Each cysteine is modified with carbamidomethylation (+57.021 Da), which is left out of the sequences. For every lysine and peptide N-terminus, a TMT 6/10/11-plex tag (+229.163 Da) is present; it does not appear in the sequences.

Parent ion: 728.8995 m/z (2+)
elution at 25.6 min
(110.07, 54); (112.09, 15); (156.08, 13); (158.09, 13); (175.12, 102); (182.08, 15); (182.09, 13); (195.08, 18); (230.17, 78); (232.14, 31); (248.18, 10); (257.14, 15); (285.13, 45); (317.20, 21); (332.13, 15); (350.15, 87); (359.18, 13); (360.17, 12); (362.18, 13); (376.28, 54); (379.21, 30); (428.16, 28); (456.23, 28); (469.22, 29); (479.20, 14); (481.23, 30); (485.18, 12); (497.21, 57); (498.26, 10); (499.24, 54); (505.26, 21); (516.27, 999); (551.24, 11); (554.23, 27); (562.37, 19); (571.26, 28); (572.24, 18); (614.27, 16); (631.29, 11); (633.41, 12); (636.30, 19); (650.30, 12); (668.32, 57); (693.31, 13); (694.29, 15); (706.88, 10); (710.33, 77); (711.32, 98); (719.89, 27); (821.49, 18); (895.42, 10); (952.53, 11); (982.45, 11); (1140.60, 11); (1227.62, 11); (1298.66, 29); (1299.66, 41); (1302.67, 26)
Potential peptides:
- SGMMSTASVK: 0.90
Modifications: only the fixed ones
Molecular formula: C55[13C]8H111N13[15N]2O19S2
Calculated mass: 1455.7831 Da
Matched intensity: 12%
Cleavages seen: 7 of 9
Protein match: Sodium:proton antiporter (DQK91_07845, A0A6P1ZI81)
Neutral mass: 1455.784 Da
Fragment ions:
* 230.17 = tag ion
* 317.20 = b1
* 376.28 = y1
* 505.26 = b3
* 562.37 = y3
* 633.41 = y4
* 636.30 = b4
* 719.89 = p-18^2
* 821.49 = y6
* 895.42 = b7
* 952.53 = y7
* 982.45 = b8
* 1140.60 = y9

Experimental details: organism=Oceanidesulfovibrio marinus. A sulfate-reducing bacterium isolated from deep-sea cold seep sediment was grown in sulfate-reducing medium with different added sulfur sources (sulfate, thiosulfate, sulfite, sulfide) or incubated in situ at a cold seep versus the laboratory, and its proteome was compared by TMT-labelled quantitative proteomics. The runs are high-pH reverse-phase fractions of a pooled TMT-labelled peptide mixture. The sample: run type: fraction series; strain: CS1; material: cells. The proteins had been digested by trypsin. Instrument and fragmentation method: Q Exactive Plus, HCD.